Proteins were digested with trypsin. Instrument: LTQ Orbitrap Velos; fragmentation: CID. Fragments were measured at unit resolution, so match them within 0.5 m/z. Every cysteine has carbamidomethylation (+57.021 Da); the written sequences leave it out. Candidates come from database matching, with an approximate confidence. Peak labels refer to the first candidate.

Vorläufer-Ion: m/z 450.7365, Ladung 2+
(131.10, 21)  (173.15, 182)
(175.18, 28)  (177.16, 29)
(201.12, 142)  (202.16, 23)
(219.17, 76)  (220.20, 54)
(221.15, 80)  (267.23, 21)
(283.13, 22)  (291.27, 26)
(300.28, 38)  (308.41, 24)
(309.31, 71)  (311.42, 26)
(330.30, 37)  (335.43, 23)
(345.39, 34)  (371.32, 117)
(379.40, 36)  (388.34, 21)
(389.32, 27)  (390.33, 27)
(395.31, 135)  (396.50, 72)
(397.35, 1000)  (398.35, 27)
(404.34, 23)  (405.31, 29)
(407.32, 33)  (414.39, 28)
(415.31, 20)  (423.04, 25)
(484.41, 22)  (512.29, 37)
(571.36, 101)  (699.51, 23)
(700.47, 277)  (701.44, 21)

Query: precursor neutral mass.
By the relation M = (m/z − 1.00728) × 2, M is 899.458 Da.

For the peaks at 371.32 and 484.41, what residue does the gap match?
The residue mass of leucine or isoleucine (L/I) is 113.08, which matches the gap of 113.09.

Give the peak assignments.
300.28 [y2 +DR[Label:13C(6)15N(4)]], 371.32 [y3 +A], 484.41 [y4 +L], 571.36 [y5 +S], 700.47 [y6 +E], 407.32 [y7++ +I], 201.12 [b2 +SI], 330.30 [b3 +E], 512.29 [b5-H2O], 173.15 [a2], 389.32 [a4], 701.44 [y6 isotope]

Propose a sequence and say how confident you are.
SIESLADR[Label:13C(6)15N(4)]
Certainty: 0.99